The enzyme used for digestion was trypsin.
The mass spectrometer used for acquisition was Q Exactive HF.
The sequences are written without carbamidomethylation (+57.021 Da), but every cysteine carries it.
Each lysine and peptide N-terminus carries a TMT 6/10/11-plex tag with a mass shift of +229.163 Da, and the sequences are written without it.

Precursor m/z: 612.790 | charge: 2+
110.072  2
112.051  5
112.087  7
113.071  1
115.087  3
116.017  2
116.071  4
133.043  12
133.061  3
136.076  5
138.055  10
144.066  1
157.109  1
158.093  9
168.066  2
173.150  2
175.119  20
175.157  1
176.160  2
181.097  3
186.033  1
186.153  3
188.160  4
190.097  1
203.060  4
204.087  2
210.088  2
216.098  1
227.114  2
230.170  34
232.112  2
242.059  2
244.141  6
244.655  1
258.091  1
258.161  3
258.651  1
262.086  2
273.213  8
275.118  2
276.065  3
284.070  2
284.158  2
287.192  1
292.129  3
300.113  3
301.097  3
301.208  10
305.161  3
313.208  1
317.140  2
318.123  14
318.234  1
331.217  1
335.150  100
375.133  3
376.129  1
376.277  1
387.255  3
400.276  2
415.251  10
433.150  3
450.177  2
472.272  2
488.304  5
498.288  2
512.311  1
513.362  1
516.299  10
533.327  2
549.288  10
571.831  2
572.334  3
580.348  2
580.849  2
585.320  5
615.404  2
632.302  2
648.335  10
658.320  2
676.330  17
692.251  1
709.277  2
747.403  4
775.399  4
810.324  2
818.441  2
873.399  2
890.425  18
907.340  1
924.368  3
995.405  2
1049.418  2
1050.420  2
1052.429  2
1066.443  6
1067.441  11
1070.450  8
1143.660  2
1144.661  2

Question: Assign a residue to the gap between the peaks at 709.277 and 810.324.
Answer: A gap of 101.047 fits threonine (T), residue mass 101.048.

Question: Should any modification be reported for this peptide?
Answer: No modifications to list.

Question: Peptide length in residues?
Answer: Number of residues: 8.

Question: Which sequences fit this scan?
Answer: ANTCVDCR
Confidence: 99%
Other contenders: -

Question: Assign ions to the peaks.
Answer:
  175.119 y1
  335.150 y2
  450.177 y3
  709.277 y5
  810.324 y6
  924.368 y7
  301.208 b1
  415.251 b2
  516.299 b3
  676.330 b4
  775.399 b5
  890.425 b6
  157.109 y1-H2O
  158.093 y1-NH3
  317.140 y2-H2O
  318.123 y2-NH3
  433.150 y3-NH3
  692.251 y5-NH3
  907.340 y7-NH3
  498.288 b3-H2O
  658.320 b4-H2O
  873.399 b6-NH3
  273.213 a1
  387.255 a2
  488.304 a3
  648.335 a4
  747.403 a5
  216.098 int. NT
  262.086 int. TC
  276.065 int. DC
  375.133 int. CVD
  376.129 int. NTC
  112.087 imm. R-NH3
  133.043 imm. C(cam)
  230.170 tag ion

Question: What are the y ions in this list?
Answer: y1, y2, y3, y5, y6 and y7.

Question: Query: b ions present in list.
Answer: b1, b2, b3, b4, b5 and b6.

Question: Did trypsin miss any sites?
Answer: No, none.